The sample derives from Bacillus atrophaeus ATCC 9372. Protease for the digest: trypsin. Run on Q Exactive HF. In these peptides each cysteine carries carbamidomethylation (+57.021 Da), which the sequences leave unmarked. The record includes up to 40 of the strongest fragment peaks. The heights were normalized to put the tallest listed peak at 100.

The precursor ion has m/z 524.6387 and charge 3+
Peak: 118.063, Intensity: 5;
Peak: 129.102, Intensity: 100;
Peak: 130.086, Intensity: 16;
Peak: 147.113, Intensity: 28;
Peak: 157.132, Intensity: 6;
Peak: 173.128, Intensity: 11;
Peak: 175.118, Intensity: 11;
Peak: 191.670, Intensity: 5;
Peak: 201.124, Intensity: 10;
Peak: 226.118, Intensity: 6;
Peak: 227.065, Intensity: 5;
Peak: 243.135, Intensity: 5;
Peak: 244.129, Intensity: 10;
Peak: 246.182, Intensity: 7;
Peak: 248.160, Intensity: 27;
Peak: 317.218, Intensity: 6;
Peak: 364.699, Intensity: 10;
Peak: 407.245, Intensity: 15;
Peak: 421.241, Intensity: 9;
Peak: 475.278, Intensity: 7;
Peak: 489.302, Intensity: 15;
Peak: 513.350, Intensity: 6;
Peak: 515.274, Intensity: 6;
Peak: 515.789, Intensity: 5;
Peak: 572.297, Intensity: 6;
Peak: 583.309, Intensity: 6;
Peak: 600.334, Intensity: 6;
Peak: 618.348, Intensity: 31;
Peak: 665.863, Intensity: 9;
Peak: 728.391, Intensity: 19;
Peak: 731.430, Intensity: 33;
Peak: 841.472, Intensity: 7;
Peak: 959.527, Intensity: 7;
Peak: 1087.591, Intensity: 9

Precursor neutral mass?
1570.894 Da, obtained as 3 × (m/z − 1.00728).

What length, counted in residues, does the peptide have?
14 residues in total.

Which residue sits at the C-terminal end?
K = lysine.

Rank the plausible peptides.
LKDKQDILETAAVK [0.99]

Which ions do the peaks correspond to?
[(129.102, "y1-H2O"), (731.430, "y7"), (618.348, "y6"), (147.113, "y1"), (728.391, "b6"), (130.086, "y1-NH3"), (489.302, "y5"), (364.699, "b6(2+)"), (244.129, "int. KD"), (665.863, "y12(2+)"), (1087.591, "y10"), (421.241, "b7(2+)"), (841.472, "b7"), (246.182, "y2"), (959.527, "y9"), (600.334, "y6-H2O"), (317.218, "y3"), (243.135, "int. LE")]

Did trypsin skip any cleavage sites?
No cut occurred after K2 and K4, so the count is 2.

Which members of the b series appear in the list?
b6 and b7.

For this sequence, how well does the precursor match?
Using the theoretical m/z of 524.6383, one obtains an error of +0.8 ppm.

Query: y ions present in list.
y1, y2, y3, y5, y6, y7, y9, y10 and y12.